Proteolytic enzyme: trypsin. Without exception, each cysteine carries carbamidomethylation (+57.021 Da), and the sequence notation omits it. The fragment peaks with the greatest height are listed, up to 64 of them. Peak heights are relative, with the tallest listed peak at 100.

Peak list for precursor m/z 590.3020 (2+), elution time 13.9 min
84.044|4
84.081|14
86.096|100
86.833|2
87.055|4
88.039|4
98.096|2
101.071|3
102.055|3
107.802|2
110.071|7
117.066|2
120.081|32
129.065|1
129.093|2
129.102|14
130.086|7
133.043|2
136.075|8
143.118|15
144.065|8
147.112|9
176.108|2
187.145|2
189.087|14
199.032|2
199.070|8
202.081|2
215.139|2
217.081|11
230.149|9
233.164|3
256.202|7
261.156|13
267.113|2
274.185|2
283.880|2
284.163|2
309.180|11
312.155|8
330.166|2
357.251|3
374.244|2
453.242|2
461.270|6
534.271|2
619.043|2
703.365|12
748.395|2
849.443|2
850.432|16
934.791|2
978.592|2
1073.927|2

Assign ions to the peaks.
y1 (147.112); y2 (261.156); y3 (374.244); y4 (461.270); y6 (703.365); y7 (850.432); b2 (217.081); b3 (330.166); y1-H2O (129.102); y1-NH3 (130.086); b2-H2O (199.070); b3-H2O (312.155); a1 (88.039); a2 (189.087); internal TL-CO (187.145); internal TL (215.139); Imm-Q-NH3 (84.044); Imm-K-NH3 (84.081); Imm-L/I (86.096); Imm-N (87.055); Imm-Q (101.071); Imm-F (120.081)

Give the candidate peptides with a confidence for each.
- DTLFNQSLNK | 99%

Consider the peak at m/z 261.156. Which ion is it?
mz=261.156; ion=y2; description=the last 2 residues (NK), charge 1+

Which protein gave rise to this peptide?
Carboxy-S-adenosyl-L-methionine synthase (cmoA, A0AAE5NZX5, Helicobacter pylori), residues 3 to 12.

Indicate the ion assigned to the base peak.
The peak at m/z 86.096 is the ion Imm-L/I, which here means the immonium ion of leucine or isoleucine.

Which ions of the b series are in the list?
b2 and b3.